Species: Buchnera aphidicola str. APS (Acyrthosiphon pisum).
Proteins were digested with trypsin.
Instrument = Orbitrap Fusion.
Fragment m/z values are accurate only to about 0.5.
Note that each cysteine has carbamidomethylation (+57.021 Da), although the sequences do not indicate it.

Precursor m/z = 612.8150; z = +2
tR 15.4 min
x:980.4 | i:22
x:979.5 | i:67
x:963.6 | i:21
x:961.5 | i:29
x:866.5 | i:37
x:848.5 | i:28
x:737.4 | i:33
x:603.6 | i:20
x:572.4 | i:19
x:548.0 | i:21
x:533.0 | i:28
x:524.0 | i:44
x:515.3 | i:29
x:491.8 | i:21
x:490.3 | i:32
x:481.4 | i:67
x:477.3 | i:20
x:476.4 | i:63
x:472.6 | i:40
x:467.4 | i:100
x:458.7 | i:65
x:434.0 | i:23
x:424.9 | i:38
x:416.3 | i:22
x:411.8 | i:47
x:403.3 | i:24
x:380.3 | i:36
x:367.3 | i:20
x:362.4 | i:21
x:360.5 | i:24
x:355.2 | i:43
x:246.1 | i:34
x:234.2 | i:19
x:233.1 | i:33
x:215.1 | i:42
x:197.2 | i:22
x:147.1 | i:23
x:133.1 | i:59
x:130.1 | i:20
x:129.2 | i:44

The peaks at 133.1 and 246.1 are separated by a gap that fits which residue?
Spacing 113.0 -> leucine or isoleucine (L/I), residue mass 113.1.

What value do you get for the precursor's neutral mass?
1223.615 Da, calculated as (m/z − 1.00728) × 2.

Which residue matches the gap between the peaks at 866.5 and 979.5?
The observed gap, 113.0, agrees with the residue mass of leucine or isoleucine (L/I), 113.1.

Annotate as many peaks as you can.
b_8 979.5, y_1 133.1, a_2 215.1, b_7 866.5, b_3 380.3, y_2 246.1, b_8(2+) 490.3, b_8-H2O 961.5, b_7(2+) 434.0, b_8 iso1 980.4, y_8(2+) 491.8, b_3-H2O 362.4

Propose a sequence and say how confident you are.
EIHDKENIIN
Probability correct: 0.99
Runners-up: none found

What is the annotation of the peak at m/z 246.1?
The signal at m/z 246.1 is annotated y_2: the last 2 residues (IN), charge 1+.

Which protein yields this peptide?
Glycine--tRNA ligase alpha subunit (glyQ, P57236), residues 303 to 312.

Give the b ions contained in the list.
b3, b7 and b8.

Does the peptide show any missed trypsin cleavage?
1 altogether: after K5.